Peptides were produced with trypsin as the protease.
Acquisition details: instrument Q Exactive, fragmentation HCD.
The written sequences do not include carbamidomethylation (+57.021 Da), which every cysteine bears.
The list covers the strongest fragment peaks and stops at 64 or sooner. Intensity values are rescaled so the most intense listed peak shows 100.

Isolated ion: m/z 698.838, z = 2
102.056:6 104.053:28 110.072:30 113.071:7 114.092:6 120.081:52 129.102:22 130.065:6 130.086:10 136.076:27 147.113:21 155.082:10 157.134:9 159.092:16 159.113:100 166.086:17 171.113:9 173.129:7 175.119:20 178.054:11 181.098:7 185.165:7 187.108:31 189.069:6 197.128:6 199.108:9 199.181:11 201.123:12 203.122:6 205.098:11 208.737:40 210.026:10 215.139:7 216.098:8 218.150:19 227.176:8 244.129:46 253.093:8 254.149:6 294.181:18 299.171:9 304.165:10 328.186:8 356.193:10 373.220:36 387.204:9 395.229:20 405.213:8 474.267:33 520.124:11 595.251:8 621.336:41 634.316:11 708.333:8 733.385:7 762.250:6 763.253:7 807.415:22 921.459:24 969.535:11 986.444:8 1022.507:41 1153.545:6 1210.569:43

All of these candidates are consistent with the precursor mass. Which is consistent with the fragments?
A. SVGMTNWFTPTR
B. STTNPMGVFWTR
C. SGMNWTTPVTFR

Answer: A

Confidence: 0.99
Fragment ions: 175.119 = y1, 373.220 = y3, 474.267 = y4, 621.336 = y5, 807.415 = y6, 921.459 = y7, 1022.507 = y8, 1153.545 = y9, 1210.569 = y10, 187.108 = b2, 244.129 = b3, 356.193 = y3-NH3, 159.113 = a2, 171.113 = internal TP-CO, 181.098 = internal TP-H2O, 189.069 = internal GM, 199.108 = internal TP, 216.098 = internal TN, 104.053 = M immonium, 120.081 = F immonium, 159.092 = W immonium